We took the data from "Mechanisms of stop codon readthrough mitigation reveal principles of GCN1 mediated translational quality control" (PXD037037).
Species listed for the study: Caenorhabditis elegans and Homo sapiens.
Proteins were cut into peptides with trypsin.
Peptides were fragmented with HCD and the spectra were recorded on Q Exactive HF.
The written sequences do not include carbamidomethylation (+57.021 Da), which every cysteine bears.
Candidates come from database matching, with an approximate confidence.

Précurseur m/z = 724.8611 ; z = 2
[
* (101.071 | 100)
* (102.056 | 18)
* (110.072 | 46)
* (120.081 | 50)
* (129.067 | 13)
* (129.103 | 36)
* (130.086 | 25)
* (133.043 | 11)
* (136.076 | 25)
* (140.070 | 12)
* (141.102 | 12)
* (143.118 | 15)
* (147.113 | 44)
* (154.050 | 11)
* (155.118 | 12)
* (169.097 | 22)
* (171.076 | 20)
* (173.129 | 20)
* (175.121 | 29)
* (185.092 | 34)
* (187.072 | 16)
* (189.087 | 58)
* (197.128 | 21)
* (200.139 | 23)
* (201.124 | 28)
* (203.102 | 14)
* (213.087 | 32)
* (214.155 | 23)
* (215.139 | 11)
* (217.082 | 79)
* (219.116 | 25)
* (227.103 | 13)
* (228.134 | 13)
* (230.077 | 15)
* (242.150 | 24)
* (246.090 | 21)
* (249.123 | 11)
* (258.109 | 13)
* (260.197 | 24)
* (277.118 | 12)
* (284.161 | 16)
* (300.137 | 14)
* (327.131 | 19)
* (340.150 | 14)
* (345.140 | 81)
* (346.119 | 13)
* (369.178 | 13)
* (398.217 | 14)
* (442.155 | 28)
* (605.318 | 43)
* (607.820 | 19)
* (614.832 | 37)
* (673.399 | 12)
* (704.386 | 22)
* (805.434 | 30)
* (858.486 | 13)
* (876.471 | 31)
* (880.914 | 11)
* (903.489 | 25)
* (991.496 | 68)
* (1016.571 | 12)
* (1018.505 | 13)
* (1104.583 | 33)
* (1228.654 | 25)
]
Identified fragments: 101.071: imm(Q) | 102.056: imm(E) | 129.103: y1-H2O | 130.086: y1-NH3 | 147.113: y1 | 189.087: a2 | 217.082: b2 | 260.197: y2 | 327.131: b3-H2O | 345.140: b3 | 605.318: y5 | 607.820: y11-H2O 2+ | 704.386: y6 | 805.434: y7 | 876.471: y8 | 991.496: y9 | 1104.583: y10
Top hit: SEQIDATVSEELK
Chance of being right: 0.99
Mods: none
Formula: C60H101N15O26
Theoretical neutral mass: 1447.7042 Da
Precursor error: +2.4 ppm
Explained intensity: 45%
Cleavages seen: 9 of 12
Source protein: Tripeptidyl-peptidase 2 (tpp-2, Q09541)
Protein's organism: Caenorhabditis elegans
Residues whose order the peaks leave open: S1-E2, S9-E11